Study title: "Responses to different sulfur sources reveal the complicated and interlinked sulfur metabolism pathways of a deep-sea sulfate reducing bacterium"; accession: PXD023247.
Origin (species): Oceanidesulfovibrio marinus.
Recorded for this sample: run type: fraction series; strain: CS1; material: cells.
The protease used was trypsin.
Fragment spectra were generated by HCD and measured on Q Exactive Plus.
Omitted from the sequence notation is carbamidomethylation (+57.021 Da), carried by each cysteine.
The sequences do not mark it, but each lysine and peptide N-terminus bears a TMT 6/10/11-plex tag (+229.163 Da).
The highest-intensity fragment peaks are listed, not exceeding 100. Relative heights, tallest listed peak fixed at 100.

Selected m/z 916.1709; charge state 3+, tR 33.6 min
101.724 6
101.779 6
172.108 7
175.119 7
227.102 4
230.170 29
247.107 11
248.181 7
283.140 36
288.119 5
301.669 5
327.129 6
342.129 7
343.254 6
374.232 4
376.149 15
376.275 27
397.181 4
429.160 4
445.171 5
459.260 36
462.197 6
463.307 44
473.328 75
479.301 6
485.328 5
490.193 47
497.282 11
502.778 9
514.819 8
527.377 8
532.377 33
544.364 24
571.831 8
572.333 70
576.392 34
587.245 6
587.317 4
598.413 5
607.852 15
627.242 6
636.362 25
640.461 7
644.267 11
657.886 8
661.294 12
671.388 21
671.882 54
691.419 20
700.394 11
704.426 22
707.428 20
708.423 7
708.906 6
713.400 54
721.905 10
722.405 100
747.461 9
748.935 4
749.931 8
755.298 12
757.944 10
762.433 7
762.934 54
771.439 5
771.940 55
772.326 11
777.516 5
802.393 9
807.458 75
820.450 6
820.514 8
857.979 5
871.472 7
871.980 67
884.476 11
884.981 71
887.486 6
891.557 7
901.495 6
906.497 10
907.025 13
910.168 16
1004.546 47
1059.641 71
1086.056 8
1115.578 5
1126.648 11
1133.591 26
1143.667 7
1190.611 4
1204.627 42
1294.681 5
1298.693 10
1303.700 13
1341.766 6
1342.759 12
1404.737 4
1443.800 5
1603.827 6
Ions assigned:
int(PE): 227.102
whole tag: 230.170
int(AES): 288.119
int(PED): 342.129
b2++: 374.232
y1+: 376.275
int(SPED): 429.160
y6++: 459.260
y2+: 463.307
b4++: 479.301
y7++: 502.778
b5++: 514.819
b6++: 572.333
y3+: 576.392
b7++: 607.852
b8++: 636.362
b9++: 671.882
y4+: 691.419
b10-H2O++: 713.400
b10++: 722.405
b2+: 747.461
b11-H2O++: 762.934
b11++: 771.940
b12++: 807.458
b13++: 871.980
b14-H2O++: 906.497
precursor-H2O+++: 910.168
y7+: 1004.546
b17++: 1086.056
y8-H2O+: 1115.578
y8+: 1133.591
b6+: 1143.667
y9+: 1204.627
y10+: 1303.700
b9+: 1342.759
y11+: 1404.737
b10+: 1443.800
y14+: 1603.827
Proposed sequence: CKPLADAGATVAESPEDISK, probability 99%
Modifications: only the fixed ones
Formula: C110[13C]12H203N26[15N]3O39S
Theoretical neutral mass: 2745.4827 Da
Share of listed intensity explained: 56%
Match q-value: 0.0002
Probable second peptide in the scan: IALLHYADGDKR, charge 2, m/z 915.54; its peaks: y1+ 175.119, b3+ 527.377, y2+ 532.377, b4+ 640.461, y4+ 704.426, b5+ 777.516, b8+ 1126.648, y8+ 1190.611, b10+ 1298.693